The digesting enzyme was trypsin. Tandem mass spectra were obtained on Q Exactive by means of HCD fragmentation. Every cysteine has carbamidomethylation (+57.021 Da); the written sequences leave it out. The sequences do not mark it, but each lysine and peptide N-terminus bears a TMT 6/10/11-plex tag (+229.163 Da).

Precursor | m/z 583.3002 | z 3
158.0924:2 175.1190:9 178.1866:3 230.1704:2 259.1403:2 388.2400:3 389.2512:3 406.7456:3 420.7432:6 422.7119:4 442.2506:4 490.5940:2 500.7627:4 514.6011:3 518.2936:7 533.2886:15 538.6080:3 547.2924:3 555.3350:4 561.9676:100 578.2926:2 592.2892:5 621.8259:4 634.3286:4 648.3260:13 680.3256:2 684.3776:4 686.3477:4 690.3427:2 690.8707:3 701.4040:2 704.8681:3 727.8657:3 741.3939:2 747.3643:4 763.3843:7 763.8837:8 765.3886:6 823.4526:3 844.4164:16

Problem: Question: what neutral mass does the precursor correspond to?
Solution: Taking the proton mass 1.00728 off the m/z and then multiplying by 3 gives 1746.879 Da.

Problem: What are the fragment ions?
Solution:
y1 +R 175.1190
y3 +IT 389.2512
y4 +E 518.2936
y6 +GN(deam) 690.3427
y7 +G 747.3643
y8 +P 844.4164
y8(2+) 422.7119
y9(2+) +R 500.7627
y11(2+) +LE 621.8259
y12(2+) +E 686.3477
b10(2+) 680.3256
y1-NH3 158.0924
y2-NH3 259.1403
b2-CH4SO 442.2506
b3-CH4SO 555.3350
b4-CH4SO 684.3776
b11-H2O(2+) 727.8657
precursor-CH4SO(3+) 561.9676
whole tag 230.1704

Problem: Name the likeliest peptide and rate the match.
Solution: M(ox)ELERPGGN(deam)EITR [98%]

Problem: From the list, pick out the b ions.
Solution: b10.

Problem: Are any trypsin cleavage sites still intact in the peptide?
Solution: Count: 0.